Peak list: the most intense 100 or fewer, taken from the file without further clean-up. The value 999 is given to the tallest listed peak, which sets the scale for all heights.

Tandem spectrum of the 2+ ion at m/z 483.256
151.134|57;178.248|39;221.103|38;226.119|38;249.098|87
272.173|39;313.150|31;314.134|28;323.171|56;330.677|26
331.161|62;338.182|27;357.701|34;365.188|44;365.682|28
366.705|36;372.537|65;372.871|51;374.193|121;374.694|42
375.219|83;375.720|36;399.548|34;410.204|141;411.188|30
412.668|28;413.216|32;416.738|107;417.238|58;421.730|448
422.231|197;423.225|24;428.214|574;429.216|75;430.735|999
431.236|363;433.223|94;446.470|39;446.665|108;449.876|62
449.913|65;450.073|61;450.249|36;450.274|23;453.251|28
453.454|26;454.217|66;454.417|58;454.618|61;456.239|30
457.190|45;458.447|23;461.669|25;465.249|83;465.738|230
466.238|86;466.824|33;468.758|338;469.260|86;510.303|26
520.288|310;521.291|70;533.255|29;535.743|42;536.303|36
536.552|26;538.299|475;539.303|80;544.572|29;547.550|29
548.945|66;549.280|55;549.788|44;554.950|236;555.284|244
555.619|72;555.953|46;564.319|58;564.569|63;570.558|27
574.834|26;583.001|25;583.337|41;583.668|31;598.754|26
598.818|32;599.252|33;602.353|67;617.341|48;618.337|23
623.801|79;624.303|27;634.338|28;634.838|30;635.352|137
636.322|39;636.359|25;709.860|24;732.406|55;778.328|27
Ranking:
1. SLHSLPPQS [0.85]
2. PAGIQAPPQS [0.10]
PTMs: none
Theoretical neutral mass: 964.4978 Da
Share of listed intensity explained: 52%
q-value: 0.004
Source protein: ATP synthase F(0) complex subunit 8 (MT-ATP8, P03928)
Neutral mass: 964.497 Da
Labelled peaks (top candidate): 226.119 PQ internal | 313.150 y3-H2O | 314.134 y3-NH3 | 323.171 PPQ internal | 331.161 y3 | 338.182 b3 | 357.701 b7-H2O++ | 366.705 b7++ | 374.193 y7-H2O++ | 374.694 y7-H2O++ iso1 | 410.204 y4-H2O | 411.188 y4-NH3 | 421.730 b8-H2O++ | 422.231 b8-H2O++ iso1 | 428.214 y4 | 429.216 y4 iso1 | 430.735 b8++ | 431.236 b8++ iso1 | 510.303 a5 | 520.288 b5-H2O | 521.291 b5-H2O iso1 | 538.299 b5 | 539.303 b5 iso1 | 617.341 b6-H2O | 635.352 b6 | 636.359 b6 iso1 | 732.406 b7

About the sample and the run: The sample was obtained from Homo sapiens. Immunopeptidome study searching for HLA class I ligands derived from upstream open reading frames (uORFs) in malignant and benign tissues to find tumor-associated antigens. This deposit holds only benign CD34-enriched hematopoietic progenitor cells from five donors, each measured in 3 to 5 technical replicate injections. These are peptides measured without any protease digest. Acquired with CID fragmentation.